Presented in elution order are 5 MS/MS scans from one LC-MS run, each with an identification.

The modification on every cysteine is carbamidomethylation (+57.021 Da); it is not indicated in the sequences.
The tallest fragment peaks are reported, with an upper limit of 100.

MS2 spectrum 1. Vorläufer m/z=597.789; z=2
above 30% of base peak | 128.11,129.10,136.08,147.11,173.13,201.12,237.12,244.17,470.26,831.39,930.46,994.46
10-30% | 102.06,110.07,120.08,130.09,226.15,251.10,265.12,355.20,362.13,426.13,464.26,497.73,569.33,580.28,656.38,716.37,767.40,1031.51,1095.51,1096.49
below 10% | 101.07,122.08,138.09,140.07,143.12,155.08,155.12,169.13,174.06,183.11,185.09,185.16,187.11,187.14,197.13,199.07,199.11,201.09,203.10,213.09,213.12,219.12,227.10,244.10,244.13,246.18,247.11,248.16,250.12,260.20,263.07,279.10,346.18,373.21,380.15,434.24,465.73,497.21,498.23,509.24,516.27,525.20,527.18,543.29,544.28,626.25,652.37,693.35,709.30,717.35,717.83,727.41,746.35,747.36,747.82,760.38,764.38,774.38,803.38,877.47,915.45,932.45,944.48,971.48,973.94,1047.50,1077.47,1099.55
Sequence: VTYDM[Oxidation]VPEPK
Est. probability: 0.99
Other possibilities: none
Modifications: oxidation on M5
Measured neutral mass: 1193.563 Da
Fragment matches: 102.06 imm(E), 129.10 y1-H2O+, 130.09 y1-NH3+, 136.08 imm(Y), 147.11 y1+, 169.13 internal VP-CO, 173.13 a2+, 183.11 b2-H2O+, 197.13 internal VP, 199.11 internal PE-CO, 201.12 b2+, 219.12 internal M[Oxidation]V-CO, 226.15 y2-H2O+, 227.10 internal PE, 237.12 internal TY-CO, 244.17 y2+, 247.11 internal M[Oxidation]V, 251.10 internal YD-CO, 263.07 internal DM[Oxidation], 265.12 internal TY, 279.10 internal YD, 346.18 b3-H2O+, 355.20 y3-H2O+, 362.13 internal TYD-H2O, 373.21 y3+, 380.15 internal TYD, 426.13 internal YDM[Oxidation], 465.73 y8-CH4SO++, 470.26 y4+, 497.73 y8++, 525.20 internal YDM[Oxidation]V, 527.18 internal TYDM[Oxidation], 569.33 y5+, 626.25 b5+, 716.37 y6+, 767.40 y7-CH4SO+, 831.39 y7+, 930.46 y8-CH4SO+, 994.46 y8+, 1031.51 y9-CH4SO+, 1095.51 y9+

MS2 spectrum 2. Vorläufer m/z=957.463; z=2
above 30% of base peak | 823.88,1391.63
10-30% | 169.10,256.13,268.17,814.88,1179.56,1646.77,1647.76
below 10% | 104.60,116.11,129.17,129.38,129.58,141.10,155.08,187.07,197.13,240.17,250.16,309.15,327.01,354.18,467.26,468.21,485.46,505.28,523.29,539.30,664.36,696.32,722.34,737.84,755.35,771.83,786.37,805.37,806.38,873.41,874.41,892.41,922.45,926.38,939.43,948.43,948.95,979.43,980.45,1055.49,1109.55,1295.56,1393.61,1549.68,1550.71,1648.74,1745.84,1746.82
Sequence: APVPGTPDSLSSGSSRDVQG
Est. probability: 0.90
Other possibilities: none
Modifications: none
Measured neutral mass: 1912.911 Da
Fragment matches: 141.10 a2+, 155.08 internal PG, 169.10 b2+, 187.07 y2-NH3+, 197.13 internal PV, 240.17 a3+, 250.16 b3-H2O+, 256.13 internal PGT, 268.17 b3+, 468.21 internal PGTPD, 505.28 b6-H2O+, 523.29 b6+, 696.32 y14++, 737.84 y15-H2O++, 805.37 y8+, 806.38 b17++, 814.88 y17-H2O++, 823.88 y17++, 873.41 y18++, 874.41 y9-H2O+, 892.41 y9+, 948.95 prec-NH3++, 979.43 y10+, 1109.55 b12+, 1179.56 y12+, 1391.63 y14+, 1549.68 y16+, 1646.77 y17+, 1647.76 y17+ 13C, 1745.84 y18+

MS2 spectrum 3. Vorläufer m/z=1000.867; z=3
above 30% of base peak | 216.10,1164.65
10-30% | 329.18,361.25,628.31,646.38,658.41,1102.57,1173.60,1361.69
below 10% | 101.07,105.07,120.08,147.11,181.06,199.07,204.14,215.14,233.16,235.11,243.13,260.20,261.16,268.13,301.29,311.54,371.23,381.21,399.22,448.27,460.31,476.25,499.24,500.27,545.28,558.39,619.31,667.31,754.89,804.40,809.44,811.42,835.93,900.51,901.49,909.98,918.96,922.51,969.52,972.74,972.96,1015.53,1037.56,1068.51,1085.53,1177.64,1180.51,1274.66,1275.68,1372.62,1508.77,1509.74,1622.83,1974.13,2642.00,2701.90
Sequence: [Carbamyl]-PRNTVVPTKKSQIFSTASDNQPTVTIK
Est. probability: 0.90
Other possibilities: none
Modifications: carbamylation on the N-terminus
Measured neutral mass: 2999.579 Da
Fragment matches: 101.07 imm(Q), 120.08 imm(F), 147.11 y1+, 260.20 y2+, 329.18 internal SQI, 361.25 y3+, 399.22 internal PTVT, 460.31 y4+, 476.25 internal SQIF, 658.41 y6+, 754.89 y14++, 811.42 y15++, 900.51 y8+, 909.98 y17-H2O++, 918.96 y17++, 1015.53 y9+, 1085.53 y10-NH3+, 1102.57 y10+, 1173.60 y11+, 1274.66 y12+, 1361.69 y13+, 1508.77 y14+

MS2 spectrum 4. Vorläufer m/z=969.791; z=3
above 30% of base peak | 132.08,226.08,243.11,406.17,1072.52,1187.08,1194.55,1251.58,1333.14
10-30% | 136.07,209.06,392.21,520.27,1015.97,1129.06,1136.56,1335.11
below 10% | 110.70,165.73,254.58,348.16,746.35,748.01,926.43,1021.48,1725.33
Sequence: NQYETQITQIEHEVSSSGQEVQSSAK
Est. probability: 0.90
Other possibilities: none
Modifications: none
Measured neutral mass: 2906.351 Da
Fragment matches: 136.07 imm(Y), 226.08 b2-NH3+, 243.11 b2+, 392.21 y4+, 406.17 b3+, 520.27 y5+, 1015.97 y19++, 1072.52 y20++, 1136.56 y21++, 1187.08 y22++, 1194.55 y12+, 1251.58 y23++, 1333.14 y24++

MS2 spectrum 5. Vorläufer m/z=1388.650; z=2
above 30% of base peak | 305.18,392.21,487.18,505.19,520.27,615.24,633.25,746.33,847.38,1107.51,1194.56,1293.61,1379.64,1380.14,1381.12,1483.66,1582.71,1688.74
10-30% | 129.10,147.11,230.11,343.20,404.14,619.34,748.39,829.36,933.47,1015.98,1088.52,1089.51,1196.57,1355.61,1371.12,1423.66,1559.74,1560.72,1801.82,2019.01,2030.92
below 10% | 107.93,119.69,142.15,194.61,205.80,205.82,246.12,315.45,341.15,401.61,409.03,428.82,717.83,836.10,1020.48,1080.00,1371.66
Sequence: [Gln->pyro-Glu]-QYETQITQIEHEVSSSGQEVQSSAK
Est. probability: 0.99
Other possibilities: none
Modifications: cyclisation to pyroglutamate on the N-terminus
Measured neutral mass: 2775.285 Da
Fragment matches: 129.10 y1-H2O+, 147.11 y1+, 230.11 internal TQ, 305.18 y3+, 392.21 y4+, 404.14 b3+, 487.18 b4-H2O+, 505.19 b4+, 520.27 y5+, 615.24 b5-H2O+, 619.34 y6+, 633.25 b5+, 746.33 b6+, 748.39 y7+, 829.36 b7-H2O+, 847.38 b7+, 933.47 y9+, 1015.98 y19++, 1020.48 y10+, 1088.52 b9+, 1089.51 y11-H2O+, 1107.51 y11+, 1194.56 y12+, 1293.61 y13+, 1379.64 prec-H2O++, 1380.14 prec-NH3++, 1483.66 b12+, 1559.74 y15+, 2030.92 y19+

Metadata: The analysed material came from Homo sapiens. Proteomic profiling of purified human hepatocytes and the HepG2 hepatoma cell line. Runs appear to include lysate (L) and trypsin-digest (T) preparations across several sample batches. Experimental condition: method: Q Exactive, LC-MS/MS. Dissociation method: HCD.